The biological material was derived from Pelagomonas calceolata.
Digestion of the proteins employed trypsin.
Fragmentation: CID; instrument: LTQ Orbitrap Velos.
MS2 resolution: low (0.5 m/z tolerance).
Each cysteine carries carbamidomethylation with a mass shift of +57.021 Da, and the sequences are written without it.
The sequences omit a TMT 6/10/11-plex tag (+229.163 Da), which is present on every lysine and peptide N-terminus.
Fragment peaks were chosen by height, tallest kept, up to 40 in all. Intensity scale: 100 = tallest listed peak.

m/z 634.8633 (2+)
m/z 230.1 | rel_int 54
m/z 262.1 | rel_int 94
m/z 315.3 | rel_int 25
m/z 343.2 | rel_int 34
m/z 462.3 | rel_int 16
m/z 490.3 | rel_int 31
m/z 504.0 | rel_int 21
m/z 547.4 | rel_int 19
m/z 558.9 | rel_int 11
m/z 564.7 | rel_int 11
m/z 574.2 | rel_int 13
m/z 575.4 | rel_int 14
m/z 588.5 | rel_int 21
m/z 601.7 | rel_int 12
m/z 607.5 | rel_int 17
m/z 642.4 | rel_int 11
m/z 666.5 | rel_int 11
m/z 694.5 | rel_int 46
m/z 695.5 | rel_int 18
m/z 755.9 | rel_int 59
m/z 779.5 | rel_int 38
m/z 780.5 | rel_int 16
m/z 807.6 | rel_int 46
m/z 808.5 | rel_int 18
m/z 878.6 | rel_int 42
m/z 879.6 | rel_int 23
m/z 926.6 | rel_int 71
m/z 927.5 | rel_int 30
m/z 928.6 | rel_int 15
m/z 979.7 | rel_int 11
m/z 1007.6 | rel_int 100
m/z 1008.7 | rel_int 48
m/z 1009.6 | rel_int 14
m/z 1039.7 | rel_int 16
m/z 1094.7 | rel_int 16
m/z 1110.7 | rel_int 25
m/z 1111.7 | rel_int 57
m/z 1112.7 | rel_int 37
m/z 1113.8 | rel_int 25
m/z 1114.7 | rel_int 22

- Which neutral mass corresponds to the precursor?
  Neutral mass = 2 × (m/z − 1.00728) = 1267.712 Da.

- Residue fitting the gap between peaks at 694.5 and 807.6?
  The gap comes to 113.1. The residue that fits is leucine or isoleucine (L/I), residue mass 113.1.

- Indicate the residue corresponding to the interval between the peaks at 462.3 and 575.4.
  Peak-to-peak difference 113.1; matches leucine or isoleucine (L/I), residue mass 113.1.

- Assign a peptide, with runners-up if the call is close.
  1) LFGFLAESR, probability 0.99

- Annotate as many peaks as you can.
  y2 (262.1); y4 (462.3); y5 (575.4); y7 (779.5); y8 (926.6); b1 (343.2); b2 (490.3); b3 (547.4); b4 (694.5); b5 (807.6); b6 (878.6); b7 (1007.6); b8 (1094.7); a1 (315.3); a7 (979.7); b4 13C (695.5); y7 13C (780.5); b5 13C (808.5); b6 13C (879.6); y8 13C (927.5); b7 13C (1008.7)